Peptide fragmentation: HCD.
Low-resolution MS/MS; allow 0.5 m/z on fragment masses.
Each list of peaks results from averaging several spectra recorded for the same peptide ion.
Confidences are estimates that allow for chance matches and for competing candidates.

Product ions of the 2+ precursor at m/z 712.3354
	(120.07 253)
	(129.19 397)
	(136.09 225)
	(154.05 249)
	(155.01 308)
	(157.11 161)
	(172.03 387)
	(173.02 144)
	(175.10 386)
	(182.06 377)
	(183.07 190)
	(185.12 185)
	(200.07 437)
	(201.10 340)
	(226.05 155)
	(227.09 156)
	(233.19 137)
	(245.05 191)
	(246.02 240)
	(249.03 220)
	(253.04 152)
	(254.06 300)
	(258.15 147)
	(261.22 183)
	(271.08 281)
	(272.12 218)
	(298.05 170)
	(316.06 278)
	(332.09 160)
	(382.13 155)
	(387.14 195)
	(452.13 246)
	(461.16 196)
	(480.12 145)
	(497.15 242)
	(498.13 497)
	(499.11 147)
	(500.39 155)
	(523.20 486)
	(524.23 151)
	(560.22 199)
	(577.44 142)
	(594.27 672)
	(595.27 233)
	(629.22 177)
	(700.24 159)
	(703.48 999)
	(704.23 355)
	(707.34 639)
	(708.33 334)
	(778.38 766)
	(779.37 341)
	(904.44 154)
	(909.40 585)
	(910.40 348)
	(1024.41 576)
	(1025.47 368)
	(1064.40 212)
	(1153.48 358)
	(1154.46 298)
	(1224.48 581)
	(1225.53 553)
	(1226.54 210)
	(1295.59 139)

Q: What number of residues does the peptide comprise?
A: 13 residues.

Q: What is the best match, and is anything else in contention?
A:
  QAAEDMALAAYNR - 0.99

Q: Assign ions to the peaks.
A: parent-18(2+) = 703.48, y7 = 778.38, y5 = 594.27, y6 = 707.34, y8 = 909.40, y11 = 1224.48, y9 = 1024.41, y11 M+1 = 1225.53, b5-17 = 498.13, y4 = 523.20, b2 = 200.07, a2 = 172.03, y1 = 175.10, b2-18 = 182.06, y9 M+1 = 1025.47, y10 = 1153.48, y8 M+1 = 910.40, y7 M+1 = 779.37, y6 M+1 = 708.33, b3-17 = 254.06, y10 M+1 = 1154.46, b3 = 271.08, y3 = 452.13, b5-18 = 497.15, y5 M+1 = 595.27, imm Y = 136.09, b6-17 = 629.22, y1-18 = 157.11, b7-17 = 700.24, b4-18 = 382.13, b3-18 = 253.04, y4 M+1 = 524.23, b5-17 M+1 = 499.11, y10(2+) = 577.44, y12 = 1295.59

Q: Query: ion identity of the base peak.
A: Ion parent-18(2+) is the peak at m/z 703.48: the whole peptide after loss of water.